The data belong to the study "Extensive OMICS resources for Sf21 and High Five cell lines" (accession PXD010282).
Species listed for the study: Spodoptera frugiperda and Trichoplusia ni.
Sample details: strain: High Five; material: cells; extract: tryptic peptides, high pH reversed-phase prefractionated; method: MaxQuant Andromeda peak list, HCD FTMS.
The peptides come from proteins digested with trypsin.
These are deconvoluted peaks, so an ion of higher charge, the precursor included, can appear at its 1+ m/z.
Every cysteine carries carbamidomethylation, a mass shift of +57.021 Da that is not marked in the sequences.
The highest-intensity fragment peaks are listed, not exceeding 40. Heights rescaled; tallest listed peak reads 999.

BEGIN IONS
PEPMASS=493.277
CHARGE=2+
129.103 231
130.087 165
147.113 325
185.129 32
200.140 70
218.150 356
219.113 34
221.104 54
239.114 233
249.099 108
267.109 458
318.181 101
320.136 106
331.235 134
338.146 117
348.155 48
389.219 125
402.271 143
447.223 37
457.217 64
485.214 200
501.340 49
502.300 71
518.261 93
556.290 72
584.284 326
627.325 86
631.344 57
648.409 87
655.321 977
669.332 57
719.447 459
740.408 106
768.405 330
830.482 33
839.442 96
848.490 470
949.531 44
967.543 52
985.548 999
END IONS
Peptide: HEAFVALAK (99%)
Calculated monoisotopic mass: 984.5393 Da | Matched intensity: 94% | Bond coverage: 8 of 8 | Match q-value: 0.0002 | Protein: Endoplasmic reticulum resident protein 29 (LOC113493769, A0A7E5VHB1) | Residues: 57-65 | Species: Trichoplusia ni
Ion assignments: 985.548 = parent+, 655.321 = b6+, 848.490 = y8+, 719.447 = y7+, 267.109 = b2+, 218.150 = y2+, 768.405 = b7+, 584.284 = b5+, 147.113 = y1+, 239.114 = a2+, 129.103 = y1-H2O+, 485.214 = b4+, 130.087 = y1-NH3+, 402.271 = y4+, 331.235 = y3+, 389.219 = internal-AFVA, 338.146 = b3+, 249.099 = b2-H2O+, 320.136 = b3-H2O+, 740.408 = a7+, 318.181 = internal-AFV, 839.442 = b8+, 648.409 = y6+, 627.325 = a6+, 556.290 = a5+, 200.140 = y2-H2O+, 457.217 = a4+, 501.340 = y5+, 348.155 = internal-EAF, 447.223 = internal-EAFV, 219.113 = internal-AF, 830.482 = y8-H2O+, 185.129 = internal-AL